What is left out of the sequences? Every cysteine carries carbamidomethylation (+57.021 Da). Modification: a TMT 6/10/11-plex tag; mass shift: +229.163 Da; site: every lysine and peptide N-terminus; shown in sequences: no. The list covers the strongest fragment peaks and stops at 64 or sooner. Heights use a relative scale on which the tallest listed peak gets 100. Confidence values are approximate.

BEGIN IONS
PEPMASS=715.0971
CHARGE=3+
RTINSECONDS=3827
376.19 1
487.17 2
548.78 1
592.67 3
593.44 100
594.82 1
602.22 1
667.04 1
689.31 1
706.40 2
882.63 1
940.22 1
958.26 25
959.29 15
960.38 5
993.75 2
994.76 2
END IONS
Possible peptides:
#1 DALSKPDPCVILK (highly likely, 90%)
Modifications: only the fixed ones | Formula: C88[13C]12H170N19[15N]3O26S | Theoretical neutral mass: 2142.2691 Da | Explained intensity: 86% | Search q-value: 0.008 | Species: Mus musculus | Measured neutral mass: 2142.269 Da | Stretches of unproven order: D1-K5, P6-D7, P8-K13
Annotated peaks: 593.44 is b7++ | 958.26 is y6 | 959.29 is y6 iso1 | 487.17 is b5++

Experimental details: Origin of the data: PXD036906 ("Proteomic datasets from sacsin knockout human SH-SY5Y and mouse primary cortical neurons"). Sample species: Mus musculus. Peptides were generated by digestion with trypsin. MS2 fragmentation method: CID. Fragment m/z values are accurate only to about 0.5.